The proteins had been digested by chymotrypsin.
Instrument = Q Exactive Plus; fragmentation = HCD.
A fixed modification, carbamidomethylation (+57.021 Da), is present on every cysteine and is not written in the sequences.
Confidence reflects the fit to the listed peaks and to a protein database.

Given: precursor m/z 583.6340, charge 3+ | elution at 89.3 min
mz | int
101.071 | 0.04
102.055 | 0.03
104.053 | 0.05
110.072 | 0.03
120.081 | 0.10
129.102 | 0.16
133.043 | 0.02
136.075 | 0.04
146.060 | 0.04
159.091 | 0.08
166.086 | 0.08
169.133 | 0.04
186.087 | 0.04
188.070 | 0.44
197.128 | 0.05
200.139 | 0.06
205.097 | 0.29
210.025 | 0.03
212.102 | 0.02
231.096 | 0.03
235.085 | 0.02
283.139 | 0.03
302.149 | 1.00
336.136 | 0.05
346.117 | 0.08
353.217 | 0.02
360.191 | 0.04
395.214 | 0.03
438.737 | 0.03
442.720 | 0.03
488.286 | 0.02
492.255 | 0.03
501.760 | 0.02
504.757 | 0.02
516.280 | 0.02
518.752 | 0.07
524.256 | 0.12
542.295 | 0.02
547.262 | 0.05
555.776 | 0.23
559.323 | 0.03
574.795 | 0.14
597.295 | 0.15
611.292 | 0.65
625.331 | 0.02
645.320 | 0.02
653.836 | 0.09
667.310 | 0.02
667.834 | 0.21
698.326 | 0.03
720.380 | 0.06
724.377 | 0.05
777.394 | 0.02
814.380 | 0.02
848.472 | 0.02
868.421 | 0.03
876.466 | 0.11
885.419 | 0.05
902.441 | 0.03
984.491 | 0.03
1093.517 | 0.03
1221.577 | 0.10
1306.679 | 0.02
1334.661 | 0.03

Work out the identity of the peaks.
205.10 = y1 +W | 302.15 = y2 +P | 395.21 = b3 +TRH | 524.26 = b4 +E | 720.38 = b6 +PV | 777.39 = b7 +G | 876.47 = b8 +V | 438.74 = b8++ | 518.75 = b9++ +C | 1093.52 = b10 +G | 547.26 = b10++ | 1221.58 = b11 +Q | 611.29 = b11++ | 1334.66 = b12 +I | 667.83 = b12++ | 724.38 = b13++ +I | 848.47 = a8 | 169.13 = internal PV-CO | 186.09 = internal GQ | 197.13 = internal PV | 346.12 = internal CGQ | 353.22 = internal PVGV | 101.07 = imm Q | 102.06 = imm E | 110.07 = imm H | 133.04 = imm C(cam) | 159.09 = imm W

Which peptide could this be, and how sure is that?
TRHEPVGVCGQIIPW [0.99]